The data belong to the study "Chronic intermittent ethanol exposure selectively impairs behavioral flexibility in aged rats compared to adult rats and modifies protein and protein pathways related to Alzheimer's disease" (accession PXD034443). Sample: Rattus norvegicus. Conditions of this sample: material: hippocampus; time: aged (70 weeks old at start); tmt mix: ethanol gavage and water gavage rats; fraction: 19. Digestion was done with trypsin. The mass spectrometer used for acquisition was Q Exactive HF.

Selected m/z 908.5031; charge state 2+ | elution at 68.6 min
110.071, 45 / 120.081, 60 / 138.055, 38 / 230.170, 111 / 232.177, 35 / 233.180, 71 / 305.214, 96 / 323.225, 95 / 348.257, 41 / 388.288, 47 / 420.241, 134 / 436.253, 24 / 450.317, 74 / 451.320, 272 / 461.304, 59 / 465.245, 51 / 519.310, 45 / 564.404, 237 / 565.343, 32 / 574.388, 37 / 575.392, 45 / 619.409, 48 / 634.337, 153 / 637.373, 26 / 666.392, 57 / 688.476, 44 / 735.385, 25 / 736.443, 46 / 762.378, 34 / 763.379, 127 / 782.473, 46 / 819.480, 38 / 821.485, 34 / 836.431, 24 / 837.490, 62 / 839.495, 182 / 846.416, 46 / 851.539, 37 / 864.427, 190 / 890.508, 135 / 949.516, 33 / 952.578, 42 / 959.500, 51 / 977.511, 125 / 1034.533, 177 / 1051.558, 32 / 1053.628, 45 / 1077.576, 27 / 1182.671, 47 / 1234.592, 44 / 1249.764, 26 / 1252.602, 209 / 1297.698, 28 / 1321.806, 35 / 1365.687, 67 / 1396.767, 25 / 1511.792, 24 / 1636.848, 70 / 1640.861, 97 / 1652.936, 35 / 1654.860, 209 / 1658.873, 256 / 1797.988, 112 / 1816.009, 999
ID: [TMTpro]-DVDETIGW[Dioxidation]IK[TMTpro]
Probability: 0.90
Mods: a TMTpro tag on the N-terminus, dioxidation on W8 and a TMTpro tag on K10
Chemical formula: C69[13C]14H132N14[15N]4O26
Mass error: +0.3 ppm
Intensity explained: 60%
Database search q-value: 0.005
Observed mass: 1814.992 Da
Order not fixed by the main ion series: none
Annotated peaks:
305.214: intact tag
420.241: b1
451.320: y1
519.310: b2
564.404: y2
634.337: b3
735.385: a4
763.379: b4
782.473: y3
821.485: y4-H2O
836.431: a5
839.495: y4
846.416: b5-H2O
864.427: b5
949.516: a6
952.578: y5
959.500: b6-H2O
977.511: b6
1034.533: b7
1053.628: y6
1182.671: y7
1234.592: b8-H2O
1252.602: b8
1297.698: y8
1365.687: b9
1396.767: y9
1816.009: precursor